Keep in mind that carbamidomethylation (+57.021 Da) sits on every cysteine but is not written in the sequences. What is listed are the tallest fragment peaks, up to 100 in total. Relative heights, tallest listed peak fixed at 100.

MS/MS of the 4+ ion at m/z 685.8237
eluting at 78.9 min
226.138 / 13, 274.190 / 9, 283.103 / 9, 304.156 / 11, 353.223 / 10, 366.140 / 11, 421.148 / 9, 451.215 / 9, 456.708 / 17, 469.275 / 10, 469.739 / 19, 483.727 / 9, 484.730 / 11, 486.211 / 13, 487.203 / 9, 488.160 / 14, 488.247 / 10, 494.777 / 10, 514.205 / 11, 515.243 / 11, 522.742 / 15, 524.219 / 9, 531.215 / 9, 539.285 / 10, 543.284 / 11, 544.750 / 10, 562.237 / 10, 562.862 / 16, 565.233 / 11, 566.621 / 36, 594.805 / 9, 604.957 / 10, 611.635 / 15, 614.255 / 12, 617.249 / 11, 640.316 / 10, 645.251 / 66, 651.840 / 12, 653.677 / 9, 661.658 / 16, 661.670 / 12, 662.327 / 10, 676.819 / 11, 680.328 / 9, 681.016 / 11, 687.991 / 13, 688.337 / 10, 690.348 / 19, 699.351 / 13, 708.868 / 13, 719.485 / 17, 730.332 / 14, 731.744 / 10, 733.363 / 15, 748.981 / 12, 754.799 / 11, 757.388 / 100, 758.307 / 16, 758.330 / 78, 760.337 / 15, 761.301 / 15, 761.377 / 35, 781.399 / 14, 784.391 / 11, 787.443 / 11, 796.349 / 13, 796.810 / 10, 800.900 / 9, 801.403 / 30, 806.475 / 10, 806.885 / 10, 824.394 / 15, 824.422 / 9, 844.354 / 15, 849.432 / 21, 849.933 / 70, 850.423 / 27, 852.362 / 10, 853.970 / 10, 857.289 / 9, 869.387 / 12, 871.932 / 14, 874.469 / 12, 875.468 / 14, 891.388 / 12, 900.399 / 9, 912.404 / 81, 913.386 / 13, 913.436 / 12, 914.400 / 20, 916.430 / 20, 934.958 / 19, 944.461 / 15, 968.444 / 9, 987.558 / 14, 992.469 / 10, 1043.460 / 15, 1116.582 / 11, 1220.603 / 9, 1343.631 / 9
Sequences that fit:
* DFNHMIPGMPSPNWEIIAEEERK (confident)
Mods: none
Error: -4.7 ppm
Share of listed intensity explained: 41%
Protein match: C-CAP/cofactor C-like domain-containing protein (EDS130_LOCUS23204, A0A815AWZ3)
Measured neutral mass: 2739.266 Da
Fragment annotation: 690.348 [y5]; 761.377 [y6]; 874.469 [y7]; 987.558 [y8]; 1116.582 [y9]; 651.840 [y10++]; 708.868 [y11++]; 757.388 [y12++]; 800.900 [y13++]; 849.432 [y14++]; 566.621 [y14+++]; 661.658 [y17+++]; 699.351 [y18+++]; 514.205 [b4]; 645.251 [b5]; 758.330 [b6]; 912.404 [b8]; 456.708 [b8++]; 1043.460 [b9]; 543.284 [y4-H2O]; 934.958 [y16-NH3++]; 562.237 [b10-NH3++]; 486.211 [a4]; 617.249 [a5]; 730.332 [a6]

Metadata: Sample organism: Adineta vaga. Sample conditions: material: whole animal soluble protein extract. The proteins were cleaved with trypsin. The peptides were measured on timsTOF Pro.